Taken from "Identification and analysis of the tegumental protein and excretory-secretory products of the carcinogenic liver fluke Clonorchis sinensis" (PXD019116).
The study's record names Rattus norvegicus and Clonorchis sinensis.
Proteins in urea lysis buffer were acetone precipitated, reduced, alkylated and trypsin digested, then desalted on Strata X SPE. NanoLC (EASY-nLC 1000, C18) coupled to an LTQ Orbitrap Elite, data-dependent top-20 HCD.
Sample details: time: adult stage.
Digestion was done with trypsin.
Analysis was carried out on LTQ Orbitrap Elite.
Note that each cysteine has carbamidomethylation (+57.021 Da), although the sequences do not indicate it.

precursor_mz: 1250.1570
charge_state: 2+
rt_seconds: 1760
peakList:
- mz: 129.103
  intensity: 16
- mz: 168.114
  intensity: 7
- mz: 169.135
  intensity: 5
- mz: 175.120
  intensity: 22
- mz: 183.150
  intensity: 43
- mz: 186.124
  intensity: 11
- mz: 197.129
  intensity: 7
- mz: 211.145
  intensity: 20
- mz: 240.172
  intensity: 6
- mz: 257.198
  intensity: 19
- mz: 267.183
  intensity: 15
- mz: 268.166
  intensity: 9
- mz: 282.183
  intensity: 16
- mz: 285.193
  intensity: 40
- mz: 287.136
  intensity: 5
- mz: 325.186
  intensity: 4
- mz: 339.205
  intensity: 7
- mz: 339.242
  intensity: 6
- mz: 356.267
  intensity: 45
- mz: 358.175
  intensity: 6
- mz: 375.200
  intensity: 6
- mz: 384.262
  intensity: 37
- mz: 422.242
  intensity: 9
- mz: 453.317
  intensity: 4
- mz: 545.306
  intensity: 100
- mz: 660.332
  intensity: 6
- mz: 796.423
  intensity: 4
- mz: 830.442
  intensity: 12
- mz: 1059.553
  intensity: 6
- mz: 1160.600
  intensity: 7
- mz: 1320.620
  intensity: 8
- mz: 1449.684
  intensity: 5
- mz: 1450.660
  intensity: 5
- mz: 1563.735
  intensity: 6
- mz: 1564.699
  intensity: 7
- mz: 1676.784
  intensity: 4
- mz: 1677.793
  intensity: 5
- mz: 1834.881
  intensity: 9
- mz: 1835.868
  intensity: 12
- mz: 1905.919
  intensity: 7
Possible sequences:
- KGVVPLAGTLNECTTQGLDGLAER: secure
Formula: C105H179N31O37S | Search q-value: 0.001 | Source protein: Fructose-bisphosphate aldolase (CSKR_113606, A0A8T1MDJ1) | Observed mass: 2498.299 Da | Termini: one end was not made by the enzyme | Order not fixed by the main ion series: K1-G2, P5-L6, G8-T9, T15-Q16, G17-L18, G20-L21, A22-E23
Peak identities:
y_5: 545.306
a_4: 356.267
internal PL-CO: 183.150
b_3: 285.193
b_4: 384.262
y_1: 175.120
internal PL: 211.145
a_3: 257.198
internal PLA: 282.183
b_3-H2O: 267.183
y_8: 830.442
b_2: 186.124
y_17: 1834.881
b_3-NH3: 268.166
y_12: 1320.620
b_2-H2O: 168.114
internal VP: 197.129
y_11: 1160.600
y_18: 1905.919
internal PLAG: 339.205
y_14: 1563.735
y_10: 1059.553
y_3-NH3: 358.175
y_6: 660.332
y_3: 375.200
y_15 isotope: 1677.793
y_13: 1449.684
y_2-NH3: 287.136
internal VP-CO: 169.135
y_15: 1676.784